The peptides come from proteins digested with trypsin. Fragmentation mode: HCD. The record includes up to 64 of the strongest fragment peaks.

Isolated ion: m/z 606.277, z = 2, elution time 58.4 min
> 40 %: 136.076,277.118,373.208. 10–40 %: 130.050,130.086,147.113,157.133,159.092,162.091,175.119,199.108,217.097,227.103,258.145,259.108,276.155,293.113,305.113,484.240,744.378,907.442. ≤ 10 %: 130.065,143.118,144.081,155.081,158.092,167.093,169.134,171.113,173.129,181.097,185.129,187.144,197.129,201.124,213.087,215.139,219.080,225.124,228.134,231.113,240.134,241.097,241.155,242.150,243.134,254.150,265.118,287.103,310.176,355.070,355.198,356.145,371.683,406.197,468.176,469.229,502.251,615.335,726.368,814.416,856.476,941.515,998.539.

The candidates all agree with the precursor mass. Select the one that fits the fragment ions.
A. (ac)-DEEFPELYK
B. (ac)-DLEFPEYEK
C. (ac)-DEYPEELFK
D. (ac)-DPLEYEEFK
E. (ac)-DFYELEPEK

E - (ac)-DFYELEPEK. Count the b and y ions that match: 2 for A, 2 for B, 1 for C, 1 for D and 9 for E.

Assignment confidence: 99%
Peak identities: 147.113 -> y1, 276.155 -> y2, 373.208 -> y3, 502.251 -> y4, 615.335 -> y5, 744.378 -> y6, 907.442 -> y7, 305.113 -> b2, 468.176 -> b3, 130.086 -> y1-NH3, 258.145 -> y2-H2O, 355.198 -> y3-H2O, 484.240 -> y4-H2O, 726.368 -> y6-H2O, 287.103 -> b2-H2O, 130.050 -> a1, 277.118 -> a2, 199.108 -> int EP-CO, 215.139 -> int EL-CO, 225.124 -> int EL-H2O, 227.103 -> int EP, 243.134 -> int EL, 265.118 -> int YE-CO, 293.113 -> int YE, 356.145 -> int EPE, 406.197 -> int YEL, 469.229 -> int ELEP, 136.076 -> imm(Y)